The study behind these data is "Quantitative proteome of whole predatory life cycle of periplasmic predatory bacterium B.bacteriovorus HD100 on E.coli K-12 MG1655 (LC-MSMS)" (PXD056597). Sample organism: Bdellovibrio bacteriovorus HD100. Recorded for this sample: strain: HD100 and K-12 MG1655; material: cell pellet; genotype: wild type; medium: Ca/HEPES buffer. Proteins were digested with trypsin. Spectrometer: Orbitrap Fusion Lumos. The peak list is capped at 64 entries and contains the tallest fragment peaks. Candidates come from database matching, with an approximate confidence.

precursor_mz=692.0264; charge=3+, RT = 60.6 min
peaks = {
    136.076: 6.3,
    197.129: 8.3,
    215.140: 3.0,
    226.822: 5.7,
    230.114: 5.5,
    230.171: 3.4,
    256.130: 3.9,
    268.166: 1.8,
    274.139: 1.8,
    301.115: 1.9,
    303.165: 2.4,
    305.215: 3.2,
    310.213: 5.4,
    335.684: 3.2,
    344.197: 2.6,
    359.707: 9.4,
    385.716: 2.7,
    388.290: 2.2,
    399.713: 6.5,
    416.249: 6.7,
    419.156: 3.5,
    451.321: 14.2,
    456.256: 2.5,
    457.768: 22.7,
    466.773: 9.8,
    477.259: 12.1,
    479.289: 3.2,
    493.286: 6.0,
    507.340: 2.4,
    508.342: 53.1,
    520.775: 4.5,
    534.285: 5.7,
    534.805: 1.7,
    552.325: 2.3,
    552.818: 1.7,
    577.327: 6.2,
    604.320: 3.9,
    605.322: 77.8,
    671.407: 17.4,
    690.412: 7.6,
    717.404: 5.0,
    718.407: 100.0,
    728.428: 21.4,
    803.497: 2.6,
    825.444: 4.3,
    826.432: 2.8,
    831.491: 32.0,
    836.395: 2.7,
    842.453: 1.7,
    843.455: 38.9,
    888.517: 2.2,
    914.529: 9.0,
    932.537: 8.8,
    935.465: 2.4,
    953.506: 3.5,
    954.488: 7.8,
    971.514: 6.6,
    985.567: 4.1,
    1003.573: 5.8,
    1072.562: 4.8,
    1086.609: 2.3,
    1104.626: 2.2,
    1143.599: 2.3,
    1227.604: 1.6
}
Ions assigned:
836.395: y8
935.465: y9
335.684: b3^2
399.713: b4^2
456.256: b5^2
520.775: b6^2
305.215: tag ion
Candidate sequences:
1. [TMTpro]-HNNQLEVVAMSGDLSR 90%
Formula: C80[13C]7H145N25[15N]2O29S; Calculated monoisotopic mass: 2073.0598 Da; Mass error: -1.2 ppm; From protein: Transcriptional regulator (dctD, Q6MJ90); Protein positions: 75-90; Species: Bdellovibrio bacteriovorus; Observed mass: 2073.057 Da; Order not shown by the fragments: H1-N3, A9-R16